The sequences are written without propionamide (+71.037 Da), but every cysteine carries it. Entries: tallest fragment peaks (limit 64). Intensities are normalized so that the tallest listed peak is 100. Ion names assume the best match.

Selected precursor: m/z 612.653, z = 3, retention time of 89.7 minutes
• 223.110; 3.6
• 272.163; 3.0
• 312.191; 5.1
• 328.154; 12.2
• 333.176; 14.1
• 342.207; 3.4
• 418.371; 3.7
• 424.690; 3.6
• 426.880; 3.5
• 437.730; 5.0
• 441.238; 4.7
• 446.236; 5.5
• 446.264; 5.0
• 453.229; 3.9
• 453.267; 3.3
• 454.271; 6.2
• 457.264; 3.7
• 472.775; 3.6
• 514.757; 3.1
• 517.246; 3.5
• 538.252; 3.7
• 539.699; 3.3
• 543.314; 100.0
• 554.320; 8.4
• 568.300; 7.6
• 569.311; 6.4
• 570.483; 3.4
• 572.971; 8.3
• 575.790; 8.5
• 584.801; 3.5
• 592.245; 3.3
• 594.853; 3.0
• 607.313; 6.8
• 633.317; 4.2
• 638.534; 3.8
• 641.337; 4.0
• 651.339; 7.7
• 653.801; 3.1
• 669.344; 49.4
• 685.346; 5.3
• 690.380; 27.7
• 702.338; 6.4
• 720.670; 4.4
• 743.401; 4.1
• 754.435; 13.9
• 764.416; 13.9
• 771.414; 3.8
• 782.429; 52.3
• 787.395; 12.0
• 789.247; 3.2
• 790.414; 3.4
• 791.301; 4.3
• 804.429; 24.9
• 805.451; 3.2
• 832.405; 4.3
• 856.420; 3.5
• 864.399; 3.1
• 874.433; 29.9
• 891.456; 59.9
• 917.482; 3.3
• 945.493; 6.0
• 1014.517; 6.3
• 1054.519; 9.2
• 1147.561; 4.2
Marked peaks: 272.163 -> y5^2; 328.154 -> b3; 333.176 -> y3; 441.238 -> b4; 446.236 -> y8^2; 446.264 -> y4; 543.314 -> y5; 554.320 -> b5; 568.300 -> int(PEIID); 575.790 -> y10-NH3^2; 633.317 -> y11-NH3^2; 651.339 -> b6-H2O; 669.344 -> b6; 690.380 -> y6; 754.435 -> a7; 764.416 -> b7-H2O; 782.429 -> b7; 787.395 -> y7-NH3; 804.429 -> y7; 874.433 -> y8-NH3; 891.456 -> y8; 945.493 -> b8; 1014.517 -> b9-H2O; 1054.519 -> y9
Suggested sequence: TPEIIDLYSNFPIGEK, confident, 99%
Modified residues: none; Theoretical neutral mass: 1834.9353 Da; Share of listed intensity explained: 75%; Bonds covered: 11 of 15; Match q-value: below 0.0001; Protein match: Cyclin-G-associated kinase (GAK, O14976); Taxon: Homo sapiens

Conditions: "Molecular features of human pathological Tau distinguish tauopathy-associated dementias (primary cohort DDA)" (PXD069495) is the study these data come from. Species sampled: Homo sapiens. Conditions of this sample: material: cerebral cortex; clinical group: chronic traumatic encephalopathy; extract: sarkosyl-insoluble fraction. The proteins had been digested by trypsin. Spectra from timsTOF Pro.